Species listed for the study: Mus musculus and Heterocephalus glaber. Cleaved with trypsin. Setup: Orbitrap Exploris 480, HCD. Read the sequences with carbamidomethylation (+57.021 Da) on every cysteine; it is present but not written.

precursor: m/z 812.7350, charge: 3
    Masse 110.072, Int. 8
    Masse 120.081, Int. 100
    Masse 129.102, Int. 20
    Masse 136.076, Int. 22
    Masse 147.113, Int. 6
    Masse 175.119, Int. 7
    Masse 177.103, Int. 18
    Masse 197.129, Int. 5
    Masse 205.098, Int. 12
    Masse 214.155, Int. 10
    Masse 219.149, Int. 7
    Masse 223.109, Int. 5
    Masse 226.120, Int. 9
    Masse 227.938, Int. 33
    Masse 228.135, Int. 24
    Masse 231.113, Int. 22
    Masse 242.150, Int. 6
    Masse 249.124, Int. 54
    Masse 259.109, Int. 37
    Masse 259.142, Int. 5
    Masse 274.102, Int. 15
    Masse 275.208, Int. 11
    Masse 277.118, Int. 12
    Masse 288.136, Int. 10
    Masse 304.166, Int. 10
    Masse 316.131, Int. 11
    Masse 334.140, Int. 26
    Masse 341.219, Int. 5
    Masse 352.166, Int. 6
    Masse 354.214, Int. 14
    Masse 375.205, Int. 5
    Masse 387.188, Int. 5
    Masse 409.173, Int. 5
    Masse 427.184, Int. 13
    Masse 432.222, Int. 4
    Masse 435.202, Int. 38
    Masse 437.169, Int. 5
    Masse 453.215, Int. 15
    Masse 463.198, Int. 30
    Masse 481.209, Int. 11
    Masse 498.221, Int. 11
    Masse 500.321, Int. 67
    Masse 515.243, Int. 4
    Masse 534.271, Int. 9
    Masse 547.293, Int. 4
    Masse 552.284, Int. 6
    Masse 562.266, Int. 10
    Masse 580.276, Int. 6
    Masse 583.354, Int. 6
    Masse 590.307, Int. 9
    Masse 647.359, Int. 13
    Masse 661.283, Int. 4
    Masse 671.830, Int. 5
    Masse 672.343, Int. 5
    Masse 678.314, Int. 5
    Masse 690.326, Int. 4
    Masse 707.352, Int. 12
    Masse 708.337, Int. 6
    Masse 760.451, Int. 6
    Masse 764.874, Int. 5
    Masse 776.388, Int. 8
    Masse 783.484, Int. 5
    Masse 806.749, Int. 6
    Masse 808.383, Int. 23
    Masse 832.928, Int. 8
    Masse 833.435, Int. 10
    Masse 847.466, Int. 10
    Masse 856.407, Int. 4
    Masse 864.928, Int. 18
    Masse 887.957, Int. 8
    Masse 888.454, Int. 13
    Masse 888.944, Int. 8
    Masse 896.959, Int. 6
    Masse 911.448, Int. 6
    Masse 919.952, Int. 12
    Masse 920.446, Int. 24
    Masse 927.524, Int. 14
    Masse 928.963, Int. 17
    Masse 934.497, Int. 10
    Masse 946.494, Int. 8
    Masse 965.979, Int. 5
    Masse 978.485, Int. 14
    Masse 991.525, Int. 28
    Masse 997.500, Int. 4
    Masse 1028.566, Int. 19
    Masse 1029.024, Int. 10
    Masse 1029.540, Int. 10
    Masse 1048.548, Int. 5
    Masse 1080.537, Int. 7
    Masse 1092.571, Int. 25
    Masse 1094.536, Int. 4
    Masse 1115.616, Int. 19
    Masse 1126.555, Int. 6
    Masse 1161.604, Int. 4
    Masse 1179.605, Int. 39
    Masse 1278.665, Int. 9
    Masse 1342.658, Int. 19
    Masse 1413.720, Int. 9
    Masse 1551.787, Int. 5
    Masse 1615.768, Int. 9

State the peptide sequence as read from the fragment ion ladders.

Charge 3+ and m/z 812.7350 put the neutral mass of the precursor at 2435.183 Da.

y ladder (C-terminus first), start = water + proton (19.018):
y1 147.113: +128.095 = K
y2 275.208: +128.095 = K
y4 500.321: +225.113 = perhaps P + Q (order unknown)
y5 647.359: +147.038 = M(+15.99)
y6 760.451: +113.092 = L/I
y7 847.466: +87.015 = S
y8 934.497: +87.031 = S
y9 991.525: +57.028 = G
y10 1092.571: +101.046 = T
y11 1179.605: +87.034 = S
y12 1342.658: +163.053 = Y
y(n) 1615.768: +273.110 = perhaps C(+57.02) + L/I, or S + W (order unknown)
The whole peptide (MH+) lies 820.42 above the last y ion, matching unidentified residues

Reading the b ions from the N-terminus, with a proton (1.007) as the start:
b2 277.118: +276.111 = perhaps E + F (order unknown)
b3 334.140: +57.022 = G
b4 481.209: +147.069 = F
b5 580.276: +99.067 = V
b6 708.337: +128.061 = Q

Joining the ladders at b 708.337 and y 1615.768: 113.09 = L/I

What the steps support is (276.111 Da)GFVQL(273.110 Da)YSTGSSLM(+15.99)(225.113 Da)KK; they leave the rest open. Read L as L or I.

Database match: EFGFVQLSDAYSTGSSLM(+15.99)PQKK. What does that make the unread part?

276.111 Da is EF, whose residues add up to 276.111.
273.110 Da is SDA, whose residues add up to 273.096.
225.113 Da is PQ, whose residues add up to 225.111.
Whole peptide: calculated 2435.168 Da, measured 2435.183.

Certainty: 99%
Annotated peaks:
imm F: 120.08
y1-H2O: 129.10
imm Y: 136.08
y1: 147.11
internal-FG-CO: 177.10
internal-FG: 205.10
internal-PQ: 226.12
internal-VQ: 228.14
y4-NH3²⁺: 242.15
a2: 249.12
b2-H2O: 259.11
internal-SDA: 274.10
y2: 275.21
b2: 277.12
internal-GFV: 304.17
b3-H2O: 316.13
b3: 334.14
internal-VQL: 341.22
internal-FGF: 352.17
internal-PQK: 354.21
internal-FVQ: 375.21
internal-LSDA: 387.19
internal-YSTG: 409.17
internal-GFVQ: 432.22
internal-SDAY: 437.17
a4: 453.22
b4-H2O: 463.20
b4: 481.21
y4: 500.32
a5: 552.28
b5-H2O: 562.27
b5: 580.28
y5-CH4SO: 583.35
y11²⁺: 590.31
y5: 647.36
y12²⁺: 671.83
b6-H2O: 690.33
y13²⁺: 707.35
b6: 708.34
y6: 760.45
y14²⁺: 764.87
y15-CH4SO²⁺: 776.39
y15²⁺: 808.38
y16-CH4SO²⁺: 832.93
y16-CH4SO²⁺ isotope: 833.44
y7: 847.47
y16-NH3²⁺: 856.41
y16²⁺: 864.93
y17-CH4SO²⁺: 896.96
y17-H2O²⁺: 919.95
y17-NH3²⁺: 920.45
y9-CH4SO: 927.52
y17²⁺: 928.96
y8: 934.50
y18-CH4SO²⁺: 946.49
y18²⁺: 978.49
y9: 991.53
y20²⁺: 1080.54
y10: 1092.57
y11-H2O: 1161.60
y11: 1179.61
y12-CH4SO: 1278.67
y12: 1342.66
y13: 1413.72
y15: 1615.77